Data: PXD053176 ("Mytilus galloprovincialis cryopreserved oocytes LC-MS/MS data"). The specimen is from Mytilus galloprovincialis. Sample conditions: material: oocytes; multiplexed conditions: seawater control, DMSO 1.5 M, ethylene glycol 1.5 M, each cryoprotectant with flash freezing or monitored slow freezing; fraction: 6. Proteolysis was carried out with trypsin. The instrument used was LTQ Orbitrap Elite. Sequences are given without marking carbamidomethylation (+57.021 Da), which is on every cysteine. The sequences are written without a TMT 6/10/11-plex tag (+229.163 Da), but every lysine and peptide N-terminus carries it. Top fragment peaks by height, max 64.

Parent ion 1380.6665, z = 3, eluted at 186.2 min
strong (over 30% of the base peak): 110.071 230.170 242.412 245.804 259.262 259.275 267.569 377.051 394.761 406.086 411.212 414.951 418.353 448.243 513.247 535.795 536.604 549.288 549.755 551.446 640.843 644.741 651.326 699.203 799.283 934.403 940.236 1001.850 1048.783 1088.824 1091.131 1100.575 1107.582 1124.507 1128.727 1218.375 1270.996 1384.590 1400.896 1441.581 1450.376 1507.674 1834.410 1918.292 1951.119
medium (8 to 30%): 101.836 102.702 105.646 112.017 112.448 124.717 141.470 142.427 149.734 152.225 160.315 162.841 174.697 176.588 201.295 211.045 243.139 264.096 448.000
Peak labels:
1100.58 → y9
448.24 → b2 +MS
549.29 → b3 +T
1124.51 → b8
1384.59 → b10 +ME
110.07 → imm. H
230.17 → whole tag
First choice: MSTPFTDDMEIFLDHQGTSSELISQASATYSGSK [weak, 60%]
Observed mass: 4138.978 Da